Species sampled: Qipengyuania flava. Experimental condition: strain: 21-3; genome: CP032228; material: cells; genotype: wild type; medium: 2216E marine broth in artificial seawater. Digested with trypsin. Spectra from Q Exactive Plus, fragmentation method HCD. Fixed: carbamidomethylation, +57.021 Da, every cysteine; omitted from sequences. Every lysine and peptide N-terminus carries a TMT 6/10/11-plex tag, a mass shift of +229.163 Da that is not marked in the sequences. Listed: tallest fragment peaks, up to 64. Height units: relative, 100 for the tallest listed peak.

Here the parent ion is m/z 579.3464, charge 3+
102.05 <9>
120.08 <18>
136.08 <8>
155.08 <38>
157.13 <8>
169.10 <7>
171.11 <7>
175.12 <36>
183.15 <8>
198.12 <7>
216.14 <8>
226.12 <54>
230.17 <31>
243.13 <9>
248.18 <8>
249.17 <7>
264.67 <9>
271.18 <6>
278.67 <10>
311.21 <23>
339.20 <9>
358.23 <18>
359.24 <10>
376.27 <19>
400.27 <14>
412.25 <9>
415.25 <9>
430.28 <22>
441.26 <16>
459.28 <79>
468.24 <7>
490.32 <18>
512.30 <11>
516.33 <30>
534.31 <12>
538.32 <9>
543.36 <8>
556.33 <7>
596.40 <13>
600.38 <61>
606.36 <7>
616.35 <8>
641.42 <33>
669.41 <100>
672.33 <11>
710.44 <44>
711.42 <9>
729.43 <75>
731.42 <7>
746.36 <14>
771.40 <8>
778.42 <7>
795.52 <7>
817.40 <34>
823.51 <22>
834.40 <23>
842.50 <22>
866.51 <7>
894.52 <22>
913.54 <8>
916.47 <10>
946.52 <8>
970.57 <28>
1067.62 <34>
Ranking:
#1 QTPIPGAIEGIAALR - 99%
Molecular formula: C75[13C]4H135N20[15N]O22; Calculated monoisotopic mass: 1735.0195 Da; Matched intensity: 62%; Backbone bonds with an ion: 13 of 14; Observed mass: 1735.017 Da; Residues the ladder does not order: A13-L14
Peaks accounted for:
ion	m/z
y1	175.12
y3	359.24
y4	430.28
y5	543.36
y6	600.38
y7	729.43
y8	842.50
y9	913.54
y10	970.57
y11	1067.62
y11^2	534.31
b1	358.23
b2	459.28
b3	556.33
b4	669.41
b7	894.52
y2-NH3	271.18
b2-H2O	441.26
b3-H2O	538.32
a4	641.42
int(PG)	155.08
int(GI)	171.11
int(PGA)	226.12
int(IE)	243.13
int(IPGA)	339.20
int(PGAIE)	468.24
imm E	102.05
tag ion	230.17